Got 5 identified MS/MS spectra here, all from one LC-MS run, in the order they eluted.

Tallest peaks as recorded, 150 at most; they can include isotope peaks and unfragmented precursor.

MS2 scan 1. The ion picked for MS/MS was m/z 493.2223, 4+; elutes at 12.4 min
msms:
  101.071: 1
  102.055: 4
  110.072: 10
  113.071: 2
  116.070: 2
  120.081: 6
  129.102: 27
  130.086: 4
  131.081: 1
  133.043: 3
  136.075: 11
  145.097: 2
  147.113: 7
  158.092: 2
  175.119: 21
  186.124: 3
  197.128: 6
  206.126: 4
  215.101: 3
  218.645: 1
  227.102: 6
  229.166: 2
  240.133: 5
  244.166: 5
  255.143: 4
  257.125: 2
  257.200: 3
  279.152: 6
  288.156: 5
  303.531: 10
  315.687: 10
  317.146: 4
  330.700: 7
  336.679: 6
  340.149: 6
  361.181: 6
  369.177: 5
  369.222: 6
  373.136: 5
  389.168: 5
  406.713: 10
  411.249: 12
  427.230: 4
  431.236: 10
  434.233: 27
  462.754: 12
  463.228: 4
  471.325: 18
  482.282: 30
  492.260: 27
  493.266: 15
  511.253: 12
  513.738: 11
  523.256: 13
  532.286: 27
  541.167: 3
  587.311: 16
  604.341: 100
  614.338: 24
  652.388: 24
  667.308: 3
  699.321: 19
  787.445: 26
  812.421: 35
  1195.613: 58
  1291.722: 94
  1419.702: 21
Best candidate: [Gln->pyro-Glu]-QDLM[Oxidation]DSM[Oxidation]KGHC[Carbamidomethyl]GIAHVR
Estimated probability: 90%
Source protein: amidophosphoribosyltransferase (CHLRE_05g234638v5, A0A2K3DSL4)
Location: 138-154
Species: Chlamydomonas reinhardtii
Observed mass: 1968.860 Da
Assigned peaks:
101.071  immonium Q
110.072  immonium H
133.043  immonium C(cam)
158.092  y1-NH3
175.119  y1
206.126  y3(2+)
340.149  b3
406.713  y7(2+)
411.249  y3
482.282  y4
652.388  y6
812.421  y7

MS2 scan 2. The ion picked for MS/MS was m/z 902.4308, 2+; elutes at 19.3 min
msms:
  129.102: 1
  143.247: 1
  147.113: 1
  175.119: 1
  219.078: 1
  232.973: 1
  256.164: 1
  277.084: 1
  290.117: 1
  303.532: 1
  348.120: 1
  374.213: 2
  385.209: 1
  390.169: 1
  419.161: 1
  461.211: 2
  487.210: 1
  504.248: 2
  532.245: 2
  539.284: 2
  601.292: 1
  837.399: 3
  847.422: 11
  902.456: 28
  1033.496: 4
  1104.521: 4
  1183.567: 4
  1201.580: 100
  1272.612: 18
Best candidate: AAM[Oxidation]ELAPAADGSLTDAQR
Estimated probability: 90%
Source protein: Uncharacterized protein (CHLRE_06g278225v5, A0A2K3DP68)
Location: 274-291
Species: Chlamydomonas reinhardtii
Observed mass: 1802.847 Da
Assigned peaks:
175.119  y1
219.078  int(AM[Oxidation])
277.084  int(M[Oxidation]E)
290.117  b3
348.120  int(AM[Oxidation]E)
374.213  y3
390.169  int(M[Oxidation]EL)
419.161  b4
504.248  a5
532.245  b5
539.284  b6-CH4SO
601.292  y12(2+)
847.422  y8
1033.496  y10
1104.521  y11
1183.567  y12-H2O
1201.580  y12
1272.612  y13

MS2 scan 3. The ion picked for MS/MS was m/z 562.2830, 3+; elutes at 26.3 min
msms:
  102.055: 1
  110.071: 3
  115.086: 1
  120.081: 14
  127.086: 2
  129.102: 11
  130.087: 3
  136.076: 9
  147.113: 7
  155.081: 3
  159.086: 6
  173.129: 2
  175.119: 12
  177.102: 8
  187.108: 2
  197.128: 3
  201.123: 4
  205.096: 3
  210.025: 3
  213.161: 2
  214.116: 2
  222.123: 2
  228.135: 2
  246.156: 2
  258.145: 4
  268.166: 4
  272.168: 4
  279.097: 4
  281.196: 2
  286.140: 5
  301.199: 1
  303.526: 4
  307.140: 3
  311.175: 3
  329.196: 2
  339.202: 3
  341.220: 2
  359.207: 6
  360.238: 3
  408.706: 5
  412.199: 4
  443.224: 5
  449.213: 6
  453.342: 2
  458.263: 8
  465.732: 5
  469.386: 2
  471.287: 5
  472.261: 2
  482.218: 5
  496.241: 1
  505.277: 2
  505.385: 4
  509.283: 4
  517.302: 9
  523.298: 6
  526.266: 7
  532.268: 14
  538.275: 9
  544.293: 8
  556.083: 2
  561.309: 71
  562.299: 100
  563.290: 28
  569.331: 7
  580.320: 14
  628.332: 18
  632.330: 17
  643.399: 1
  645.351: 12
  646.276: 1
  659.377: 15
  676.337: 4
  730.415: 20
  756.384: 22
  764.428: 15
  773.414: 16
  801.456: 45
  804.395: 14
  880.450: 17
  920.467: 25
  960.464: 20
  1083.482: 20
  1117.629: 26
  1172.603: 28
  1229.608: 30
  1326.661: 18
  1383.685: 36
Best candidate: FGPGPGPFGGPHGPPGPR
Estimated probability: 99%
Source protein: K Homology domain-containing protein (CHLRE_02g144500v5, A0A2K3E3U2)
Location: 27-44
Species: Chlamydomonas reinhardtii
Observed mass: 1683.827 Da
Assigned peaks:
110.071  immonium H
120.081  immonium F
175.119  y1
177.102  a2
205.096  b2
272.168  y2
329.196  y3
523.298  y5
538.275  y11(2+)
580.320  y6
1172.603  y12
1229.608  y13
1326.661  y14
1383.685  y15

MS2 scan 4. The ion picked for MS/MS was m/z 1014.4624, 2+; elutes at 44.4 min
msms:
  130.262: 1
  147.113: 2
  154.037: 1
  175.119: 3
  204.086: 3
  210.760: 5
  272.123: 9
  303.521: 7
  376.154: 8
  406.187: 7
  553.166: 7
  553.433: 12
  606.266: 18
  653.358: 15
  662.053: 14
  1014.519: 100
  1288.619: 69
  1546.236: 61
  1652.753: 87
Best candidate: M[Oxidation]EVSNYNNDILLAEAC[Carbamidomethyl]R
Estimated probability: 90%
Source protein: Golgi apparatus protein 1 (CHLRE_12g512000v5, A0A2K3D2H8)
Location: 738-754
Species: Chlamydomonas reinhardtii
Observed mass: 2026.910 Da
Assigned peaks:
175.119  y1
272.123  int(AEA)
376.154  b3
406.187  y3
606.266  y5
1288.619  y11
1652.753  y14

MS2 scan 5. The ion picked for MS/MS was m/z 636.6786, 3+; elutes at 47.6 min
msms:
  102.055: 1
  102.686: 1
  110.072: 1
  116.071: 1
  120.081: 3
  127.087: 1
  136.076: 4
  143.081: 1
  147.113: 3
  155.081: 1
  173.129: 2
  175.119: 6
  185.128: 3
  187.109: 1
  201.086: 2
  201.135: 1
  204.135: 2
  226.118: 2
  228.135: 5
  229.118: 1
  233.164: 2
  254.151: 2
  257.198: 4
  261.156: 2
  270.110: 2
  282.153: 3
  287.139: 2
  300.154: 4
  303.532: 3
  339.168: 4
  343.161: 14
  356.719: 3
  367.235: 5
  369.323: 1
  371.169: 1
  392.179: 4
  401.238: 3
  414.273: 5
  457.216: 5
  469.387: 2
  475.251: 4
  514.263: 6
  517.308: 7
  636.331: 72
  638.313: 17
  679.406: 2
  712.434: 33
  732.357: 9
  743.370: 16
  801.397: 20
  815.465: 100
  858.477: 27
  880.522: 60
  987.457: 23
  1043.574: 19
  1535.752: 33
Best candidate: [Acetyl]-SASTGQQVQVPAPNAGLLK
Estimated probability: 90%
Source protein: Mitochondrial carrier protein (CHLRE_06g295400v5, A0A2K3DQJ3)
Location: 2-20
Species: Chlamydomonas reinhardtii
Observed mass: 1907.014 Da
Assigned peaks:
102.055  a1
147.113  y1
201.086  b2
270.110  b3-H2O
356.719  y7(2+)
712.434  y7
880.522  y9
1535.752  b16

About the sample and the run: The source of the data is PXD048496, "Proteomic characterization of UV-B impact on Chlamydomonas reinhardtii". Sample species: Chlamydomonas reinhardtii. Cells disrupted with glass beads; membrane-enriched pellet solubilized in SDS/Laemmli, stacked in NuPAGE gel, in-gel trypsin digestion; nanoLC-MS/MS on a C18 column with 120-min gradient, Q Exactive HF, label-free. Sample conditions: material: cells, membrane-enriched pellet; treatment: control (UV-B blocked); time: 16 h; medium: High Salt Medium. Digestion of the proteins employed trypsin. MS instrument: Q Exactive HF.